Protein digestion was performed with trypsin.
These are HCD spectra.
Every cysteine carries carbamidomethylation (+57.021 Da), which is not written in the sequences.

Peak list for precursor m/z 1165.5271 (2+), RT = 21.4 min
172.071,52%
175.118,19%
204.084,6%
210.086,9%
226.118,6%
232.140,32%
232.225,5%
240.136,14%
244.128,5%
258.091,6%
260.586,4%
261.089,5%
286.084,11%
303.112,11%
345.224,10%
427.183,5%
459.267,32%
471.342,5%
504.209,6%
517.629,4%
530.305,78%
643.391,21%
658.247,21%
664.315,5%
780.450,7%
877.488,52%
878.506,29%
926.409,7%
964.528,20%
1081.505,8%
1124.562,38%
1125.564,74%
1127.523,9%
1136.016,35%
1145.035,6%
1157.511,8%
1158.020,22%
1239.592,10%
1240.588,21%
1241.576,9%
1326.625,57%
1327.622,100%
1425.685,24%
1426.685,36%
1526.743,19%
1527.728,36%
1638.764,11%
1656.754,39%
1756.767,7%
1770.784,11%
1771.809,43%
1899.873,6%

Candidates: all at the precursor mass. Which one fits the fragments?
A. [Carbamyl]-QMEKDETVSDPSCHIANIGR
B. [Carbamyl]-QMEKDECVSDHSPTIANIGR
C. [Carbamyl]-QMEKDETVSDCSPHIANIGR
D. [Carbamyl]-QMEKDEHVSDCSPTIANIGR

Option C. Matched b and y ions by option: 15 for A, 10 for B, 17 for C and 10 for D.

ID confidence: 99%
What each peak is:
172.07 → b1
175.12 → y1
232.14 → y2
244.13 → int(KD)
261.09 → int(ME)
286.08 → b2-NH3
303.11 → b2
345.22 → y3
459.27 → y4
504.21 → int(MEKD)
530.31 → y5
643.39 → y6
658.25 → b5-NH3
780.45 → y7
877.49 → y8
964.53 → y9
1124.56 → y10
1239.59 → y11
1326.63 → y12
1425.69 → y13
1426.69 → y13 iso1
1526.74 → y14
1638.76 → y15-NH3
1770.78 → y16